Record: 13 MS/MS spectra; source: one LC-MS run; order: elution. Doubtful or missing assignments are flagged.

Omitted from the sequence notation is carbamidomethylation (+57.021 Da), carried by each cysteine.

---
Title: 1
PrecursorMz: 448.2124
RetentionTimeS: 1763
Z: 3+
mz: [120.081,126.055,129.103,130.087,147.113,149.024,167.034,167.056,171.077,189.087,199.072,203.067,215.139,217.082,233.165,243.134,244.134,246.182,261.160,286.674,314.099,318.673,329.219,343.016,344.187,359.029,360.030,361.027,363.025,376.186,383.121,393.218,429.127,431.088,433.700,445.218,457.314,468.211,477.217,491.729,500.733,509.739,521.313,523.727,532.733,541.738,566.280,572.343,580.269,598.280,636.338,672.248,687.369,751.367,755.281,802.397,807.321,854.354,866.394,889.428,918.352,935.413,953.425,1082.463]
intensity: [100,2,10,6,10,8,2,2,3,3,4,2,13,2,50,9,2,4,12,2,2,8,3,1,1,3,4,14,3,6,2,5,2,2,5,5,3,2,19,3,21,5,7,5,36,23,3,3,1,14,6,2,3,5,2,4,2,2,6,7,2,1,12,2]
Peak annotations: 147.113 (y1 +K); 246.182 (y2 +V); 393.218 (y3 +M[Oxidation]); 521.313 (y4 +K); 636.338 (y5 +D); 318.673 (y5++); 751.367 (y6 +D); 376.186 (y6++); 866.394 (y7 +D); 433.700 (y7++); 953.425 (y8 +S); 477.217 (y8++); 1082.463 (y9 +E); 541.738 (y9++); 598.280 (y10++ +L); 261.160 (b2 +FL); 129.103 (y1-H2O); 130.087 (y1-NH3); 329.219 (y3-CH4SO); 457.314 (y4-CH4SO); 572.343 (y5-CH4SO); 286.674 (y5-CH4SO++); 687.369 (y6-CH4SO); 344.187 (y6-CH4SO++); 802.397 (y7-CH4SO); 889.428 (y8-CH4SO); 935.413 (y8-H2O); 445.218 (y8-CH4SO++); 468.211 (y8-H2O++); 509.739 (y9-CH4SO++); 532.733 (y9-H2O++); 566.280 (y10-CH4SO++); 233.165 (a2); 189.087 (int ES-CO); 199.072 (int ES-H2O); 203.067 (int SD); 215.139 (int LE-CO); 217.082 (int ES); 243.134 (int LE); 120.081 (imm(F))
Top candidate: FLESDDDKM[Oxidation]VK
Reliability: 0.99
Next best: none in contention
Elemental formula: C57H91N13O22S
Precursor mass error: +2.3 ppm
Order not shown by the fragments: none

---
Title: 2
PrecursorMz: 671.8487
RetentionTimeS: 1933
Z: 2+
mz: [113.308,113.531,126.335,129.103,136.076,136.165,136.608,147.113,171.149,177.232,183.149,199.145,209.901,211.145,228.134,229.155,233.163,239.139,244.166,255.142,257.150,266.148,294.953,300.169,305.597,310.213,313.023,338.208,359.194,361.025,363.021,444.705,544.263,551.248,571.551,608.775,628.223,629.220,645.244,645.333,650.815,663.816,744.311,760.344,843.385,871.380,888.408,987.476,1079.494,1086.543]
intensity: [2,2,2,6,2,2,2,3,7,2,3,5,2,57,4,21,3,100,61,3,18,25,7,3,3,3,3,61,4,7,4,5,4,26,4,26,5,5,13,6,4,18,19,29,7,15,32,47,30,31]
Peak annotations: 147.113 (y1 +K); 244.166 (y2 +P); 359.194 (y3 +D); 760.344 (y7); 888.408 (y8 +Q); 444.705 (y8++); 987.476 (y9 +V); 1086.543 (y10 +V); 257.150 (b2 +[Acetyl]-TL); 129.103 (y1-H2O); 871.380 (y8-NH3); 239.139 (b2-H2O); 338.208 (b3-H2O); 229.155 (a2); 171.149 (int VV-CO); 199.145 (int VV); 228.134 (int VQ)
Top candidate: [Acetyl]-TLVVQDTNADPK
Reliability: 0.99
Next best: none in contention
Elemental formula: C57H95N15O22
Precursor mass error: +3.9 ppm
Order not shown by the fragments: T1-L2, D6-A9

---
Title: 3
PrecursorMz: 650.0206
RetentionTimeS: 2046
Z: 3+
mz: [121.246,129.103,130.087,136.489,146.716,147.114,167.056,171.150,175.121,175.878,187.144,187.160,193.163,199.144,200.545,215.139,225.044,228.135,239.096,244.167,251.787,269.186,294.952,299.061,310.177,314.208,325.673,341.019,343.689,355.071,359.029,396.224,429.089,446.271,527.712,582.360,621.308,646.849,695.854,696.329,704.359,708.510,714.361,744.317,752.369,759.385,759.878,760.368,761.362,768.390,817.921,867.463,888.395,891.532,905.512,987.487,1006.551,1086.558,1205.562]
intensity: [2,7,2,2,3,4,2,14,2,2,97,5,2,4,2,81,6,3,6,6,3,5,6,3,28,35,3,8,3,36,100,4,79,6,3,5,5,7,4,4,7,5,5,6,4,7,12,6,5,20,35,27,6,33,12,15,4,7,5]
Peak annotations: 147.114 (y1 +K); 310.177 (y2 +Y); 891.532 (y7); 446.271 (y7++); 1006.551 (y8 +D); 646.849 (y11++ +TNA); 704.359 (y12++ +D); 768.390 (y13++ +Q); 817.921 (y14++ +V); 867.463 (y15++ +V); 215.139 (b2 +TL); 314.208 (b3 +V); 129.103 (y1-H2O); 130.087 (y1-NH3); 695.854 (y12-NH3++); 759.385 (y13-H2O++); 759.878 (y13-NH3++); 187.144 (a2); 171.150 (int VV-CO); 199.144 (int VV); 228.135 (int VQ); 582.360 (int PKIKD)
Top candidate: TLVVQDTNADPKIKDYK
Reliability: 0.99
Next best: none in contention
Elemental formula: C86H142N22O29
Precursor mass error: +4.4 ppm
Order not shown by the fragments: T1-L2, T7-A9, P11-D15

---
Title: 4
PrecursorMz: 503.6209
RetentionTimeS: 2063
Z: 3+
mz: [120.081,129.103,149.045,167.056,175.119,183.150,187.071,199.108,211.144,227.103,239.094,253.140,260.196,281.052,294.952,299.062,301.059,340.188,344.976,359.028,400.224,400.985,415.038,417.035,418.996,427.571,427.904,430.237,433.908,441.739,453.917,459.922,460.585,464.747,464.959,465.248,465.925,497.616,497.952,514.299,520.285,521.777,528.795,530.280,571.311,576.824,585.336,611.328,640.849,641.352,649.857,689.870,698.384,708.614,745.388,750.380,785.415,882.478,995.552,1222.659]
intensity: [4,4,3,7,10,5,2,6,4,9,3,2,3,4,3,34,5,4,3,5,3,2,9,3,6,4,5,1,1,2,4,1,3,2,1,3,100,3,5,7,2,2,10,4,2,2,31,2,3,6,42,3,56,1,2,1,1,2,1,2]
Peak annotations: 175.119 (y1 +R); 514.299 (y4 +PLE); 400.224 (y6++ +RE); 464.747 (y7++ +E); 528.795 (y8++ +K); 585.336 (y9++ +I); 649.857 (y10++ +E); 698.384 (y11++ +P); 465.925 (y11+++); 211.144 (b2 +LP); 340.188 (b3 +E); 995.552 (b8); 520.285 (y8-NH3++); 576.824 (y9-NH3++); 640.849 (y10-H2O++); 689.870 (y11-NH3++); 183.150 (a2); 497.616 (precursor-H2O+++); 199.108 (int PE-CO); 227.103 (int PE); 465.248 (y7++ M+1); 497.952 (precursor-H2O+++ M+1)
Top candidate: LPEIKEREPLER
Reliability: 0.99
Next best: none in contention
Elemental formula: C66H113N19O21
Precursor mass error: +3.3 ppm
Order not shown by the fragments: R7-E8, P9-E11

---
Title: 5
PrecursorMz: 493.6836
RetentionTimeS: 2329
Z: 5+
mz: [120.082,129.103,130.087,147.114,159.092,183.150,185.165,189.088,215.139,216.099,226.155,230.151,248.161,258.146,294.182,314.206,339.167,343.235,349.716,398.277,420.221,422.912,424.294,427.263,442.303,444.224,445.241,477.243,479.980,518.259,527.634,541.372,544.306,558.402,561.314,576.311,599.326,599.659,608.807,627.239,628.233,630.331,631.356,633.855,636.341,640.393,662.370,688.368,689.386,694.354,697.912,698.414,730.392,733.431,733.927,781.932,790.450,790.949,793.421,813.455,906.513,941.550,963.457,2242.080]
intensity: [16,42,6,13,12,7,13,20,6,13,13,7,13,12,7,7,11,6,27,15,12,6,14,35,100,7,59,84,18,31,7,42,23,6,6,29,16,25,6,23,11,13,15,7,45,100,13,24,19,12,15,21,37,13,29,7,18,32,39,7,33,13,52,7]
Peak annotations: 147.114 (y1 +K); 294.182 (y2 +F); 349.716 (y5++ +YKL); 813.455 (y6 +D); 941.550 (y7 +K); 640.393 (y10++ +PKI); 427.263 (y10+++); 697.912 (y11++ +D); 733.431 (y12++ +A); 790.450 (y13++ +N); 599.326 (y15+++ +DT); 230.151 (b2 +KT); 343.235 (b3 +L); 442.303 (b4 +V); 541.372 (b5 +V); 129.103 (y1-H2O); 130.087 (y1-NH3); 689.386 (y11-NH3++); 781.932 (y13-NH3++); 424.294 (b4-H2O); 314.206 (int TLV); 120.082 (imm(F)); 599.659 (y15+++ M+1); 698.414 (y11++ M+1); 790.949 (y13++ M+1)
Top candidate: KTLVVQDTNADPKIKDYKLFK
Reliability: 0.99
Next best: none in contention
Elemental formula: C113H186N28O33
Precursor mass error: +3.2 ppm
Order not shown by the fragments: K1-T2, D7-T8, P12-I14, Y17-L19

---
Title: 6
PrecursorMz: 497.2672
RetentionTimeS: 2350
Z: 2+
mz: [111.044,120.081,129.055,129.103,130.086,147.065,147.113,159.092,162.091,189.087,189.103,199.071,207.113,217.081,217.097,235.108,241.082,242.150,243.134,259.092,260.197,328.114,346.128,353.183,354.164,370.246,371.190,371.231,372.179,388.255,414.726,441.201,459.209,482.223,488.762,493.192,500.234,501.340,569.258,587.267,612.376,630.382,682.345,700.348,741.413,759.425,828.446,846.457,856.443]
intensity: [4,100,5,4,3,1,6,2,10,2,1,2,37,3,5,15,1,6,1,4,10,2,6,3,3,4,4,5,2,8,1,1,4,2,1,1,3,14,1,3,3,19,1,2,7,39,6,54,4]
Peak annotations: 147.113 (y1 +K); 260.197 (y2 +L); 388.255 (y3 +Q); 501.340 (y4 +L); 630.382 (y5 +E); 759.425 (y6 +Q[Deamidated]); 846.457 (y7 +S); 235.108 (b2 +FS); 493.192 (b4 +Q[Deamidated]E); 129.103 (y1-H2O); 130.086 (y1-NH3); 370.246 (y3-H2O); 371.231 (y3-NH3); 612.376 (y5-H2O); 741.413 (y6-H2O); 828.446 (y7-H2O); 414.726 (y7-H2O++); 217.097 (b2-H2O); 207.113 (a2); 189.087 (int SQ[Deamidated]-CO); 199.071 (int SQ[Deamidated]-H2O); 217.081 (int SQ[Deamidated]); 241.082 (int Q[Deamidated]E-H2O); 242.150 (int LQ); 243.134 (int EL); 259.092 (int Q[Deamidated]E); 353.183 (int ELQ-H2O); 354.164 (int Q[Deamidated]EL-H2O); 371.190 (int ELQ); 372.179 (int Q[Deamidated]EL); 459.209 (int SQ[Deamidated]EL); 500.234 (int Q[Deamidated]ELQ); 120.081 (imm(F))
Top candidate: FSQ[Deamidated]ELQLK
Reliability: 0.99
Next best: none in contention
Elemental formula: C45H72N10O15
Precursor mass error: +2.0 ppm
Order not shown by the fragments: none

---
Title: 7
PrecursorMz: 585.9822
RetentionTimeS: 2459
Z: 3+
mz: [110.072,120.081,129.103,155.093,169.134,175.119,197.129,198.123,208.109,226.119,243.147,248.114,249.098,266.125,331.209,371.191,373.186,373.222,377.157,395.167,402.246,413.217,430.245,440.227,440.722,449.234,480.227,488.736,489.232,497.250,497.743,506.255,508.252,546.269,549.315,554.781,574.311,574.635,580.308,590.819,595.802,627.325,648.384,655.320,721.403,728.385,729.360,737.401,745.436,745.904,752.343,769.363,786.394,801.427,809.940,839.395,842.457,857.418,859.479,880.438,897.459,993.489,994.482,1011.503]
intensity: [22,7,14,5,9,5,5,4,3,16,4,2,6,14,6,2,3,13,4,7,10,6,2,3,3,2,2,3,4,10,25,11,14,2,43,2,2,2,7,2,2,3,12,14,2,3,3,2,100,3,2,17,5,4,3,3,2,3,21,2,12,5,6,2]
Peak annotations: 175.119 (y1 +R); 331.209 (y3 +GV); 402.246 (y4 +A); 549.315 (y5 +F); 648.384 (y6 +V); 745.436 (y7 +P); 373.222 (y7++); 859.479 (y8 +N); 430.245 (y8++); 745.904 (y13++); 809.940 (y14++ +Q); 266.125 (b2 +HQ); 395.167 (b3 +E); 508.252 (b4 +L); 655.320 (b5 +F); 769.363 (b6 +N); 897.459 (b7 +K); 449.234 (b7++); 1011.503 (b8 +N); 506.255 (b8++); 554.781 (b9++ +P); 842.457 (y8-NH3); 737.401 (y13-NH3++); 801.427 (y14-NH3++); 248.114 (b2-H2O); 249.098 (b2-NH3); 377.157 (b3-H2O); 752.343 (b6-NH3); 880.438 (b7-NH3); 440.227 (b7-H2O++); 440.722 (b7-NH3++); 993.489 (b8-H2O); 994.482 (b8-NH3); 497.250 (b8-H2O++); 497.743 (b8-NH3++); 546.269 (b9-NH3++); 595.802 (b10-NH3++); 627.325 (a5); 580.308 (precursor-NH3+++); 169.134 (int PV-CO); 197.129 (int PV); 243.147 (int NK); 371.191 (int QEL); 110.072 (imm(H)); 120.081 (imm(F))
Top candidate: HQELFNKNPVFAGVR
Reliability: 0.99
Next best: none in contention
Elemental formula: C80H122N24O21
Precursor mass error: +1.8 ppm
Order not shown by the fragments: G13-V14

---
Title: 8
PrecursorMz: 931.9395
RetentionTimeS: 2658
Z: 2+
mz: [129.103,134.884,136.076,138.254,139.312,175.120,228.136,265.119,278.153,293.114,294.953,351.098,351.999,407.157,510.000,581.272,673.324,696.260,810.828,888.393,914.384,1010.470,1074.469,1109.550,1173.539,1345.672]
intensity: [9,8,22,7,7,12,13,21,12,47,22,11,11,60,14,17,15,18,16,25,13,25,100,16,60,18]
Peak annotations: 278.153 (y2 +MK); 581.272 (y5 +GM[Oxidation]V); 888.393 (y8 +GSY); 1074.469 (y10 +GE); 1173.539 (y11 +V); 293.114 (b2 +YE); 407.157 (b3 +N); 129.103 (y1-H2O); 673.324 (b6-NH3); 265.119 (a2); 228.136 (int NL); 136.076 (imm(Y))
Top candidate: YENLGLVGEGSYGM[Oxidation]VMK
Reliability: 0.85
Next best: YENLGLVGEGSYGMVM[Oxidation]K - 0.05
The doubt is over which residue is modified.
Elemental formula: C81H127N19O27S2
Precursor mass error: +2.9 ppm
Order not shown by the fragments: Y1-E2, L4-L6, G8-E9, G10-Y12, G13-V15, M16-K17

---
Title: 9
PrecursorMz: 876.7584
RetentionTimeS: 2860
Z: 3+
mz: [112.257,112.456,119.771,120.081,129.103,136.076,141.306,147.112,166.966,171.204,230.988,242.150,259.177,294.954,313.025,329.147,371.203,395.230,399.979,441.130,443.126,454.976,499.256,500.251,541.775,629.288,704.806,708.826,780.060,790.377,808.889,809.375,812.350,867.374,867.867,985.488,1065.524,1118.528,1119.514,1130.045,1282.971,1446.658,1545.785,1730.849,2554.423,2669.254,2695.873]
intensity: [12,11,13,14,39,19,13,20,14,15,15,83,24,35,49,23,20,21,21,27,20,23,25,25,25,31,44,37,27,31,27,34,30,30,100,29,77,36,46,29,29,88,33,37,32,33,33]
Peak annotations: 147.112 (y1 +K); 371.203 (y3 +HS); 500.251 (y4 +E); 1118.528 (y9); 1446.658 (y12 +NDV); 808.889 (y14++ +AV); 1130.045 (y20++); 242.150 (b3 +AGL); 499.256 (b5 +QE); 129.103 (y1-H2O); 985.488 (y8-H2O); 1065.524 (b11-H2O); 329.147 (int VND); 120.081 (imm(F))
Top candidate: AGLQEGDQ[Deamidated]VLAVNDVDFQDIEHSK
Reliability: 0.65
Next best: AGLQEGDQVLAVNDVDFQDIEHSK with an M+1 precursor - 0.10; AGLQEGDQVLAVN[Deamidated]DVDFQDIEHSK - 0.10

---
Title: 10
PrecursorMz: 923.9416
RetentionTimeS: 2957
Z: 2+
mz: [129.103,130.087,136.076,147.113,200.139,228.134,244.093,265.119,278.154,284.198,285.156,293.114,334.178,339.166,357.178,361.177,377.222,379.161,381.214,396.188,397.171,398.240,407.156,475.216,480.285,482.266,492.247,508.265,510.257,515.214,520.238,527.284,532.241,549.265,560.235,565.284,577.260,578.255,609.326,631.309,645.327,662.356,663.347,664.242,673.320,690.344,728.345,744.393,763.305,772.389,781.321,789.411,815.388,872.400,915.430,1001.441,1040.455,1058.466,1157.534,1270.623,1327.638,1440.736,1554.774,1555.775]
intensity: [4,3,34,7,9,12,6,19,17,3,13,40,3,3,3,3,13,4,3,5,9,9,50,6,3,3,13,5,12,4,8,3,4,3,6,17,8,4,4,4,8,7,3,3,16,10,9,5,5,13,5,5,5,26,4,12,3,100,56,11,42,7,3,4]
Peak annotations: 147.113 (y1 +K); 278.154 (y2 +M); 377.222 (y3 +V); 508.265 (y4 +M); 565.284 (y5 +G); 728.345 (y6 +Y); 815.388 (y7 +S); 872.400 (y8 +G); 1001.441 (y9 +E); 1058.466 (y10 +G); 1157.534 (y11 +V); 1270.623 (y12 +L); 1327.638 (y13 +G); 1440.736 (y14 +L); 1554.774 (y15 +N); 293.114 (b2 +YE); 407.156 (b3 +N); 520.238 (b4 +L); 577.260 (b5 +G); 690.344 (b6 +L); 789.411 (b7 +V); 129.103 (y1-H2O); 130.087 (y1-NH3); 1040.455 (y10-H2O); 560.235 (b5-NH3); 673.320 (b6-NH3); 772.389 (b7-NH3); 265.119 (a2); 379.161 (a3); 492.247 (a4); 549.265 (a5); 662.356 (a6); 915.430 (precursor-NH3++); 200.139 (int NL-CO); 228.134 (int NL); 244.093 (int EN); 284.198 (int LGL); 285.156 (int NLG); 339.166 (int ENL-H2O); 357.178 (int ENL); 398.240 (int NLGL); 136.076 (imm(Y)); 1555.775 (y15 M+1)
Top candidate: YENLGLVGEGSYGMVMK
Reliability: 0.99
Next best: none in contention
Elemental formula: C81H127N19O26S2
Precursor mass error: +2.5 ppm
Order not shown by the fragments: Y1-E2

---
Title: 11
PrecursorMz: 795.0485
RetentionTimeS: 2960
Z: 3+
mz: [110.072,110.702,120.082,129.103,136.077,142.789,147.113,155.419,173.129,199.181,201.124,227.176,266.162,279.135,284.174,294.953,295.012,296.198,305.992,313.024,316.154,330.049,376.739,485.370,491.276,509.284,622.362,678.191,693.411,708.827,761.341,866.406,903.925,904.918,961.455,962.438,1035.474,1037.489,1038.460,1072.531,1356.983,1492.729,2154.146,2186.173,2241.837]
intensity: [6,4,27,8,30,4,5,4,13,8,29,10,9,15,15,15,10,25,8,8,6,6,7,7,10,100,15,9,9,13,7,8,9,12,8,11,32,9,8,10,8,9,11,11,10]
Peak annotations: 147.113 (y1 +K); 284.174 (y2 +H); 509.284 (y4 +PQ); 622.362 (y5 +L); 693.411 (y6 +A); 1072.531 (y9 +SYE); 1492.729 (y13); 903.925 (y16++ +ANE); 201.124 (b2 +LS); 129.103 (y1-H2O); 266.162 (y2-H2O); 491.276 (y4-H2O); 296.198 (b3-H2O); 173.129 (a2); 110.072 (imm(H)); 120.082 (imm(F)); 136.077 (imm(Y))
Top candidate: LSIFDANESGFESYEALPQHK with an M+1 precursor
Reliability: 0.90
Next best: none in contention
Elemental formula: C107H156N26O36
Order not shown by the fragments: L1-S2, I3-D5, A6-E8, S9-E12, S13-E15, P18-Q19

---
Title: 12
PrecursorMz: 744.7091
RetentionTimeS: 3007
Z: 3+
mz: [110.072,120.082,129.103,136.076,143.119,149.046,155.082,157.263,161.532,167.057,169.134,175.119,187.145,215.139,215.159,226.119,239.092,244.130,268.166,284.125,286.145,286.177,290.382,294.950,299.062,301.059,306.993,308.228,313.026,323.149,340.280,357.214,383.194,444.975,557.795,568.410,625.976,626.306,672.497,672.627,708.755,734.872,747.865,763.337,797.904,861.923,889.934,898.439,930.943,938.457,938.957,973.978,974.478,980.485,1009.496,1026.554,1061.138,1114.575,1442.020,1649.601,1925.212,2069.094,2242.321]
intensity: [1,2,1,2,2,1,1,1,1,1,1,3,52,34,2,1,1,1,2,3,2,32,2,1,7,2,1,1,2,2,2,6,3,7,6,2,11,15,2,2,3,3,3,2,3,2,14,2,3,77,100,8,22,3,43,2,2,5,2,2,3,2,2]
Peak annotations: 175.119 (y1 +R); 1114.575 (y8); 557.795 (y8++); 889.934 (y14++); 938.457 (y15++ +P); 973.978 (y16++ +A); 1009.496 (y17++ +A); 215.139 (b2 +TL); 286.177 (b3 +A); 357.214 (b4 +A); 268.166 (b3-H2O); 187.145 (a2); 155.082 (int PG); 226.119 (int APG); 284.125 (int PGE); 383.194 (int PGEV); 136.076 (imm(Y)); 938.957 (y15++ M+1)
Top candidate: TLAAPGEVYTDYVATRWYR
Reliability: 0.85
Next best: none in contention
Elemental formula: C103H150N26O30
Precursor mass error: +1.9 ppm
Order not shown by the fragments: T1-L2, G6-D11, Y12-Y18

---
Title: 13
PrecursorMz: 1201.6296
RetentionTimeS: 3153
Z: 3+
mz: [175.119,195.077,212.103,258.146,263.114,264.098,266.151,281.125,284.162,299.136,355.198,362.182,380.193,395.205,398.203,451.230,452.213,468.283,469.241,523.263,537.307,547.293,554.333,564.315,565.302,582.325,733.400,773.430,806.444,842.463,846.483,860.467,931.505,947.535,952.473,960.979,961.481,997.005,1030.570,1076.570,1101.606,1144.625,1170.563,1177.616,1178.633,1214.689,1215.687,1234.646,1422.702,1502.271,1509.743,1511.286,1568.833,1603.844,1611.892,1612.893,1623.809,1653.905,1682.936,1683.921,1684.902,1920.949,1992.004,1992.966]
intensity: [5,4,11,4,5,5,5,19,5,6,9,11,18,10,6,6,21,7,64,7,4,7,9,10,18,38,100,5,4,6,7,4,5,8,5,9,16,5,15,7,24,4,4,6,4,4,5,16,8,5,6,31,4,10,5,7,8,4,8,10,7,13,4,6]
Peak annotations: 175.119 (y1 +R); 395.205 (y3 +GY); 523.263 (y4 +Q); 733.400 (y6 +PI); 846.483 (y7 +I); 947.535 (y8 +T); 1076.570 (y9 +E); 1177.616 (y10 +T); 1234.646 (y11 +G); 1422.702 (y13 +GM); 1509.743 (y14 +S); 1920.949 (y18); 960.979 (y18++); 1992.004 (y19 +A); 1511.286 (y29++); 212.103 (b2 +NP); 299.136 (b3 +S); 398.203 (b4 +V); 469.241 (b5 +A); 582.325 (b6 +I); 564.315 (b11++); 1611.892 (b16); 806.444 (b16++); 1682.936 (b17 +A); 952.473 (y18-NH3++); 1502.271 (y29-H2O++); 195.077 (b2-NH3); 281.125 (b3-H2O); 380.193 (b4-H2O); 451.230 (b5-H2O); 452.213 (b5-NH3); 565.302 (b6-NH3); 554.333 (a6); 258.146 (int SVA); 266.151 (int PSV-H2O); 284.162 (int PSV); 355.198 (int PSVA); 468.283 (int PSVAI); 961.481 (y18++ M+1); 1612.893 (b16 M+1)
Top candidate: NPSVAIPPLTHNLSAVAPSINSGMGTETIPIQGYR
Reliability: 0.99
Next best: none in contention
Elemental formula: C158H256N44O50S
Precursor mass error: +3.0 ppm
Order not shown by the fragments: N1-P2, P7-H11, N12-V16, P18-N21, G23-M24, P30-I31, G33-Y34

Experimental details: The sample material stems from Homo sapiens. enzyme=trypsin. The fragments were produced by HCD.